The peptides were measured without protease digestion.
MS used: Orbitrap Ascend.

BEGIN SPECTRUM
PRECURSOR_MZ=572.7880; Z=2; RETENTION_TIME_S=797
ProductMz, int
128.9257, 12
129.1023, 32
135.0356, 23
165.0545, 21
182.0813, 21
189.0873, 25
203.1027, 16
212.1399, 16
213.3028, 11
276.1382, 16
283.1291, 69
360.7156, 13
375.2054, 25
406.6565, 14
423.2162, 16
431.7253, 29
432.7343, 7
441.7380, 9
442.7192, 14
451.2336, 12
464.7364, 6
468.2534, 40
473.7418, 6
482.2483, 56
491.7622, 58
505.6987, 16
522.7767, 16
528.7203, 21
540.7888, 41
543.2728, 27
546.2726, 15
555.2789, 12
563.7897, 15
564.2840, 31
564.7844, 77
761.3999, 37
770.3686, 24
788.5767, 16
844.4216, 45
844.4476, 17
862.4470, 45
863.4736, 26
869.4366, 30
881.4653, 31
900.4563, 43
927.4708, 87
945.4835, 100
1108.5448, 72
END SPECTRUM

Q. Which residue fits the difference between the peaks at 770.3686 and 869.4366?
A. Gap 99.0680: valine (V), residue mass 99.0684.

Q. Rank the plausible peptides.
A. M[Oxidation]KVKGSNTTY
Match confidence: 0.99

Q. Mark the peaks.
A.
945.4835 b9-H2O
283.1291 y2
482.2483 b9++
862.4470 b8
540.7888 p-CH4SO++
761.3999 b7
869.4366 y8
431.7253 b8++
375.2054 b3
770.3686 y7
182.0813 y1
423.2162 b8-NH3++
276.1382 b2
212.1399 b2-CH4SO
203.1027 TT internal
473.7418 b9-NH3++